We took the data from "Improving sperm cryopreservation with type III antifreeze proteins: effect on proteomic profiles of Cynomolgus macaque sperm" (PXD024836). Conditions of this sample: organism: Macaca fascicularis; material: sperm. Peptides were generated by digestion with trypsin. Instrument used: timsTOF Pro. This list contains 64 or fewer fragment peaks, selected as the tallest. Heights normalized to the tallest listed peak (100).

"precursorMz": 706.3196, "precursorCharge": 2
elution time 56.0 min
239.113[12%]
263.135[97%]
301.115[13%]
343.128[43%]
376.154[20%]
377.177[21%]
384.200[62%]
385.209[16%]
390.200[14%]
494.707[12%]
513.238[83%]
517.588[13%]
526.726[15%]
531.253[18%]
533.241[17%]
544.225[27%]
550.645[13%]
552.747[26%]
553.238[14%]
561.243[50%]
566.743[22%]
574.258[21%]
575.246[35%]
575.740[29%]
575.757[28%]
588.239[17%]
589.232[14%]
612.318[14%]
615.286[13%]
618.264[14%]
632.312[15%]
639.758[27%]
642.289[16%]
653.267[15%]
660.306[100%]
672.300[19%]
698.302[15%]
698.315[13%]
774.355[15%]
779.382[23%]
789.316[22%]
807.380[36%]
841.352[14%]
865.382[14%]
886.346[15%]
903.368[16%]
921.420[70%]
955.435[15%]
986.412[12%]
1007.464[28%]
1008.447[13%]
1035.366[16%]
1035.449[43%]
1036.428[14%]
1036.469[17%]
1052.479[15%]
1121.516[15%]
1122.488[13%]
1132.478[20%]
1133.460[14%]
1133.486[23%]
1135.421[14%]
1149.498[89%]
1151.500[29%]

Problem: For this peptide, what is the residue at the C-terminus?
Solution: That is phenylalanine (F).

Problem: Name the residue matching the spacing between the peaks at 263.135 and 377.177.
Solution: Delta = 114.042; match: asparagine (N) (residue mass 114.043).

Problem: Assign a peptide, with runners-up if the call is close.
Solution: VFHEFFGGNNPF
Reliability: confident

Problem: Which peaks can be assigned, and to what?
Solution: 263.135 is y2; 376.154 is internal FGGN; 377.177 is y3; 384.200 is b3; 513.238 is b4; 566.743 is b10-NH3²⁺; 574.258 is y10-H2O²⁺; 575.246 is b10²⁺; 588.239 is y6-NH3; 632.312 is a5; 642.289 is b5-H2O; 660.306 is b5; 779.382 is a6; 807.380 is b6; 921.420 is b8; 1007.464 is a9; 1035.449 is b9; 1132.478 is b10-NH3; 1133.486 is b10-NH3 M+1; 1149.498 is b10

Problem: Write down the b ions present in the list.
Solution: b3, b4, b5, b6, b8, b9 and b10.

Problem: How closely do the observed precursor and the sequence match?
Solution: The m/z calculates to 706.3251, so the error is -7.8 ppm.

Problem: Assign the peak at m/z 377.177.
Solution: m/z 377.177 is due to y3, that is, the last 3 residues (NPF), charge 1+.